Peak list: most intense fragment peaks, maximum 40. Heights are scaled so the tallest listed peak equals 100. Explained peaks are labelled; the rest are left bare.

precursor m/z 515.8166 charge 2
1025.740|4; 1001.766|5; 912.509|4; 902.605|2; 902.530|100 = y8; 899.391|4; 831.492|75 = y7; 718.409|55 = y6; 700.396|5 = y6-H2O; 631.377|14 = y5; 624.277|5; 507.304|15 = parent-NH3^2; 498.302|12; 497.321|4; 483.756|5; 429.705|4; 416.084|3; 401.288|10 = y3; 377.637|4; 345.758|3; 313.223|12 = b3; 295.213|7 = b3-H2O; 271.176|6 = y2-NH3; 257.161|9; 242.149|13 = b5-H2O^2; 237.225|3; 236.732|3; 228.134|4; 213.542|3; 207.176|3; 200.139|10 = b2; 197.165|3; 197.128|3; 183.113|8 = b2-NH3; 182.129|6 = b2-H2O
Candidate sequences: {"KALSTEILR": "high, 99%"}
Elemental formula: C45H83N13O14
Calculated monoisotopic mass: 1029.6182 Da
Precursor error: +0.4 ppm
Backbone bonds with an ion: 5 of 8
Species: Chlorobaculum tepidum
Measured neutral mass: 1029.619 Da
Order not fixed by the main ion series: T5-E6, I7-R9

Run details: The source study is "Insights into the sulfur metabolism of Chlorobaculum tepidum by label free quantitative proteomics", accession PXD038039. This one is from Chlorobaculum tepidum TLS. Peptides were produced with trypsin as the protease. Fragmented by HCD.